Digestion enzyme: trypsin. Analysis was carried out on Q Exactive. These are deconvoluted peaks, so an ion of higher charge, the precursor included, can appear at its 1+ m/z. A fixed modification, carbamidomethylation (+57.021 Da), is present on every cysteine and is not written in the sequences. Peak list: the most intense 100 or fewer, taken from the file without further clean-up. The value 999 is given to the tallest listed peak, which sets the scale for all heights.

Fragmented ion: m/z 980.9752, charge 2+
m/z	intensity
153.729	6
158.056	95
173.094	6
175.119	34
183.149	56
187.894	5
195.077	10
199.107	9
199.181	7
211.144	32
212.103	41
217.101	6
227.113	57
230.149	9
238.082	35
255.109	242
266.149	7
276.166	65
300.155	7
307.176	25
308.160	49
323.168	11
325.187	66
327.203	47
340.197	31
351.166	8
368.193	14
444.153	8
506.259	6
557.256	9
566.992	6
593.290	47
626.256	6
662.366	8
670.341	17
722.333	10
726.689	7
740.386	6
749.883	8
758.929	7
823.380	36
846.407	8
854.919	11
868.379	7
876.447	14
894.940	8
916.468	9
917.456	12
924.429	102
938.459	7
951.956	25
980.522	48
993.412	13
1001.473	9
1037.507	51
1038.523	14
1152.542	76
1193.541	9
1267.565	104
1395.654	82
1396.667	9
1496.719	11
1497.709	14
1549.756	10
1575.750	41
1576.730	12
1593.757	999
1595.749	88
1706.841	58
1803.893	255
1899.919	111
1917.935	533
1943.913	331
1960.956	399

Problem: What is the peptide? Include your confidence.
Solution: (+43.01)-NPLPTKDDITTESTETR
Match confidence: highly likely
Runners-up: none

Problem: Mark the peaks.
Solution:
175.119 y1
276.166 y2
506.259 y4
593.290 y5
722.333 y6
823.380 y7
1152.542 y10
1267.565 y11
1395.654 y12
1496.719 y13
1593.757 y14
1706.841 y15
1803.893 y16
158.056 b1
255.109 b2
368.193 b3
1575.750 y14-H2O
1576.730 y14-NH3
238.082 b2-NH3
351.166 b3-NH3
227.113 a2
340.197 a3
1960.956 p
183.149 internal PL-CO
199.107 internal PT
211.144 internal PL
230.149 internal TK
327.203 internal PTK
557.256 internal PTKDD
670.341 internal PTKDDI
1396.667 y12 iso1

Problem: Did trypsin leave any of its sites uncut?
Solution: The number of missed sites is 1: after K6.

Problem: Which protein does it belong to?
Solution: Thypedin (NEMVEDRAFT_v1g238389, A7RHW3), residues 298 to 314.

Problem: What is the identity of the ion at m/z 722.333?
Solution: The ion y6 gives the peak at m/z 722.333; it corresponds to the last 6 residues (ESTETR), charge 1+.